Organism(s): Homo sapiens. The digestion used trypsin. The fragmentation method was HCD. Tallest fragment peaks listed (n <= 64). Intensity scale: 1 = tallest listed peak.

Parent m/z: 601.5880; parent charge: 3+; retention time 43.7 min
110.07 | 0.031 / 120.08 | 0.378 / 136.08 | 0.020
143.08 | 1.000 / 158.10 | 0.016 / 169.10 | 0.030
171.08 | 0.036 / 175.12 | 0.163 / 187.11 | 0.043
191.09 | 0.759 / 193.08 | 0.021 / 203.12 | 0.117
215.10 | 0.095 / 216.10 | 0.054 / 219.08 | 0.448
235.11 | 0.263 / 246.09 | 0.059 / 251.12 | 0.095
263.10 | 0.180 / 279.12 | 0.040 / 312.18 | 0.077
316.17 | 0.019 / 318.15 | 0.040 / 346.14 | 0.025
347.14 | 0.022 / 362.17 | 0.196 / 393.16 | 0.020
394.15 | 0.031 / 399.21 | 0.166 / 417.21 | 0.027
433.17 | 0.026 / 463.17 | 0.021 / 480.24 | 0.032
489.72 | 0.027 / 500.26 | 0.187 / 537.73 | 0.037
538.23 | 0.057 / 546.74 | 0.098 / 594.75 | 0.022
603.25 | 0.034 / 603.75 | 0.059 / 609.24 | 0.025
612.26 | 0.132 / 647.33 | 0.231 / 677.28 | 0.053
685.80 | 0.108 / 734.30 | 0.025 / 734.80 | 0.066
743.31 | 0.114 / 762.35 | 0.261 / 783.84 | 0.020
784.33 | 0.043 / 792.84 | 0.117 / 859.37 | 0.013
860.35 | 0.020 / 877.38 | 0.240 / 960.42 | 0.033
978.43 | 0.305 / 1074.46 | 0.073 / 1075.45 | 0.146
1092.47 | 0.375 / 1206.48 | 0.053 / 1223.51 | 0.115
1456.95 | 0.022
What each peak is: y(1) +R at 175.12, y(2) +H at 312.18, y(3) +S at 399.21, y(4) +T at 500.26, y(5) +F at 647.33, y(6) +N(deam) at 762.35, y(7) +D at 877.38, y(8) +T at 978.43, y(8)²⁺ at 489.72, y(9) +N at 1092.47, y(9)²⁺ at 546.74, y(10) +M at 1223.51, y(10)²⁺ at 612.26, y(11)²⁺ +F at 685.80, y(12)²⁺ +D at 743.31, y(13)²⁺ +V at 792.84, b(2) +SM at 219.08, b(3) +V at 318.15, b(4) +D at 433.17, y(7)-H2O at 859.37, y(7)-NH3 at 860.35, y(8)-H2O at 960.42, y(9)-H2O at 1074.46, y(9)-NH3 at 1075.45, y(9)-H2O²⁺ at 537.73, y(9)-NH3²⁺ at 538.23, y(10)-NH3 at 1206.48, y(10)-H2O²⁺ at 603.25, y(10)-NH3²⁺ at 603.75, y(11)-NH3²⁺ at 677.28, y(12)-H2O²⁺ at 734.30, y(12)-NH3²⁺ at 734.80, y(13)-H2O²⁺ at 783.84, y(13)-NH3²⁺ at 784.33, a(2) at 191.09, VD-CO internal at 187.11, VD internal at 215.10, NT internal at 216.10, DF-CO internal at 235.11, MN internal at 246.09, FM-CO internal at 251.12, DF internal at 263.10, FM internal at 279.12, MVD internal at 346.14, MNT internal at 347.14, VDF internal at 362.17, FMN internal at 393.16, DFM internal at 394.15, imm. H at 110.07, imm. F at 120.08
Top candidate: SMVDFMNTDN(deam)FTSHR
Certainty: very strong, 99%
Alternatives: none
Modifications: deamidation on N10; Molecular formula: C75H111N21O27S2; Theoretical neutral mass: 1801.7400 Da; Error: +1.2 ppm; Protein: Noelin (OLFM1, Q99784); Measured neutral mass: 1801.742 Da; Residues the ladder does not order: S1-M2